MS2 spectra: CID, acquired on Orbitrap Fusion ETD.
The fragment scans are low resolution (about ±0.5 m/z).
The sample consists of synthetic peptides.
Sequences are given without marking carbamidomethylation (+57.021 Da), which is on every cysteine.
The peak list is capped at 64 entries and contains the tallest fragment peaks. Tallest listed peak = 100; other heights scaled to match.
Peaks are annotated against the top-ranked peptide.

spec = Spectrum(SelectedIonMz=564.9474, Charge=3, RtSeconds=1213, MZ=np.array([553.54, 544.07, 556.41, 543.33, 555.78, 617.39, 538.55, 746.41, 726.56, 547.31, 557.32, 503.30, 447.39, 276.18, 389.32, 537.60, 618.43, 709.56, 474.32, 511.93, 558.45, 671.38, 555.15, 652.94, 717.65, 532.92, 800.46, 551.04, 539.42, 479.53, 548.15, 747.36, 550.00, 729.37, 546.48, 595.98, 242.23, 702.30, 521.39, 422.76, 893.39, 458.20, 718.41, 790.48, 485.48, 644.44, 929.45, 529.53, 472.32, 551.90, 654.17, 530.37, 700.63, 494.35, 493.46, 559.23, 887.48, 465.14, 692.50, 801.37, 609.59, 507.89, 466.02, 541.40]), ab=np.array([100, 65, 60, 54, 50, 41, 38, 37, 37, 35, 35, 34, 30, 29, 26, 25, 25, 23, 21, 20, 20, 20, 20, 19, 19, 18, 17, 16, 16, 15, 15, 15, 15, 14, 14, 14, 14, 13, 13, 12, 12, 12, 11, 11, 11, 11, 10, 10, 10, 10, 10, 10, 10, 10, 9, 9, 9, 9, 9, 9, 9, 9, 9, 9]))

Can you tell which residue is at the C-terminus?
Arginine, written R.

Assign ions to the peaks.
276.18 (y2), 389.32 (y3), 503.30 (y4), 617.39 (y5), 746.41 (y6), 893.39 (y7), 447.39 (y7++), 511.93 (y8++), 726.56 (y12++), 790.48 (y13++), 242.23 (b2), 458.20 (b4), 671.38 (b6), 800.46 (b7), 474.32 (b8++), 538.55 (b9++), 595.98 (b10++), 652.94 (b11++), 709.56 (b12++), 729.37 (y6-NH3), 929.45 (b8-H2O), 747.36 (y6 isotope), 801.37 (b7 isotope)

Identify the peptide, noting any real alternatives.
LKSEVNEM(+15.99)ENNLTR
Probability: 0.99

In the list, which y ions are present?
y2, y3, y4, y5, y6, y7, y8, y12 and y13.